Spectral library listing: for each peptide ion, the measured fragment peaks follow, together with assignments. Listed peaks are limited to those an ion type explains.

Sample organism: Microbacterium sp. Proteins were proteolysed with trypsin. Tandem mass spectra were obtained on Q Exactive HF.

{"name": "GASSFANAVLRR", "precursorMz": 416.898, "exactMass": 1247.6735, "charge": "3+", "MZ": [101.071, 112.087, 120.081, 129.066, 147.076, 157.061, 158.092, 175.071, 175.119, 186.087, 191.119, 198.087, 207.113, 216.097, 219.112, 235.108, 304.130, 322.140, 400.247, 473.781, 517.303, 526.347, 543.368, 560.811, 597.387, 711.426, 782.468], "rel_int": [0.684, 0.088, 1.000, 0.350, 0.092, 0.019, 0.028, 0.063, 0.322, 0.020, 0.028, 0.023, 0.107, 0.032, 0.024, 0.084, 0.049, 0.016, 0.053, 0.018, 0.021, 0.026, 0.022, 0.028, 0.022, 0.077, 0.058], "label": ["a2", "imm(R-NH3)", "imm(F)", "b2", "internal SS-CO", "internal SS-H2O", "y1-NH3", "internal SS", "y1", "internal AN", "internal FA-CO", "b3-H2O", "internal SF-CO", "b3", "internal FA", "internal SF", "internal SSF-H2O", "internal SSF", "y7²⁺", "y8²⁺", "y9²⁺", "y4-NH3", "y4", "y10²⁺", "y5-NH3", "y6-NH3", "y7-NH3"]}
Posterior probability: 99%

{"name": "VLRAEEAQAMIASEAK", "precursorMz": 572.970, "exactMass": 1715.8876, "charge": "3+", "MZ": [129.102, 130.086, 147.113, 173.092, 183.076, 185.165, 200.104, 201.087, 203.084, 213.160, 218.150, 270.109, 288.121, 329.180, 330.129, 359.155, 434.225, 505.262, 569.338, 618.343, 698.383, 749.384, 769.428, 820.421, 897.476, 968.515, 1099.550], "rel_int": [0.611, 0.392, 0.498, 0.103, 0.103, 0.813, 0.309, 0.119, 0.120, 0.169, 0.602, 0.110, 0.145, 0.126, 0.087, 0.106, 0.429, 1.000, 0.114, 0.632, 0.550, 0.448, 0.626, 0.416, 0.438, 0.476, 0.129], "label": ["y1-H2O", "y1-NH3", "y1", "internal AE-CO", "internal AE-H2O", "a2", "internal AQ", "internal AE", "internal AM", "b2", "y2", "internal ASE-H2O", "internal ASE", "y3-H2O", "internal AEE", "internal ASEA", "y4", "y5", "b5", "y6", "b6", "y7", "b7", "y8", "b8", "b9", "b10"]}
Posterior probability: 99%

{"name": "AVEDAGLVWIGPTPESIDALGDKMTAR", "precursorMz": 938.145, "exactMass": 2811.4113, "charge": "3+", "MZ": [242.151, 256.129, 357.178, 415.185, 454.245, 456.256, 468.208, 543.240, 606.338, 628.331, 638.310, 656.322, 755.400, 778.385, 874.449, 879.937, 891.461, 962.507, 1077.533, 1190.623, 1277.634, 1503.748, 1758.867], "rel_int": [0.116, 0.167, 0.199, 0.123, 0.553, 0.157, 0.214, 0.397, 0.601, 0.117, 0.132, 0.592, 0.375, 0.523, 0.136, 0.352, 0.205, 0.584, 0.764, 0.184, 0.178, 1.000, 0.448], "label": ["internal AGL", "internal GPT", "internal DAGL", "b4", "internal WIGP", "internal GLVW", "b5-H2O", "b6", "y5", "a7", "b7-H2O", "b7", "b8", "y7", "y8-NH3", "y17²⁺", "y8", "y9", "y10", "y11", "y12", "y14", "y17"]}
Posterior probability: 99%